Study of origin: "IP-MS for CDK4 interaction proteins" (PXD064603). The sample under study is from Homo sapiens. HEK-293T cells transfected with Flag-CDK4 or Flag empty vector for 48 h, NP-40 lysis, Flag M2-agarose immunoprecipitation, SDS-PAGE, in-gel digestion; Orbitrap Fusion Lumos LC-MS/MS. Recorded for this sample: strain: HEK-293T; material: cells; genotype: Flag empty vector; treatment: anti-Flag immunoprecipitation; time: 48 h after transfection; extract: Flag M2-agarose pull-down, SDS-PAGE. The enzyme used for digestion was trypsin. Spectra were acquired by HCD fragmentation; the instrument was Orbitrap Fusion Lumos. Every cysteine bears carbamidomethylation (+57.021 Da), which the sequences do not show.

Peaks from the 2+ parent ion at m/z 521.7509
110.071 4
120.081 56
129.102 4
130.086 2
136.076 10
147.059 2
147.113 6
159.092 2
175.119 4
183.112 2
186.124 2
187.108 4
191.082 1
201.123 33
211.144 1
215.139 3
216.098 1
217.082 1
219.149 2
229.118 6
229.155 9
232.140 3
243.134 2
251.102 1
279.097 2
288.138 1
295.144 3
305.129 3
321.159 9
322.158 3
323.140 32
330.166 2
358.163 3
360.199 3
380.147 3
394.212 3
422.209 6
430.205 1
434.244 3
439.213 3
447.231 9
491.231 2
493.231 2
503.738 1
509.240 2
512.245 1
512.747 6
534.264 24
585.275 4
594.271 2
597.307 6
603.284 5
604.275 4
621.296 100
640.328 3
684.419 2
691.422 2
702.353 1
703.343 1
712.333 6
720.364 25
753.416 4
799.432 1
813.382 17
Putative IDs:
* [+27.9949]-FFVSSSQGR [probable]
PTMs: formylation on the N-terminus
Molecular formula: C46H67N13O15
Calculated mass: 1041.4880 Da
Error: -0.7 ppm
Explained intensity: 63%
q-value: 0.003
Neutral mass: 1041.487 Da
Ion assignments: 120.081 is imm. F | 175.119 is y1 | 187.108 is int. VS | 216.098 is int. SQ | 232.140 is y2 | 295.144 is a2 | 305.129 is b2-H2O | 323.140 is b2 | 360.199 is y3 | 394.212 is a3 | 422.209 is b3 | 430.205 is y4-NH3 | 447.231 is y4 | 491.231 is b4-H2O | 509.240 is b4 | 512.747 is parent-H2O^2+ | 534.264 is y5 | 603.284 is y6-H2O | 604.275 is y6-NH3 | 621.296 is y6 | 702.353 is y7-H2O | 703.343 is y7-NH3 | 720.364 is y7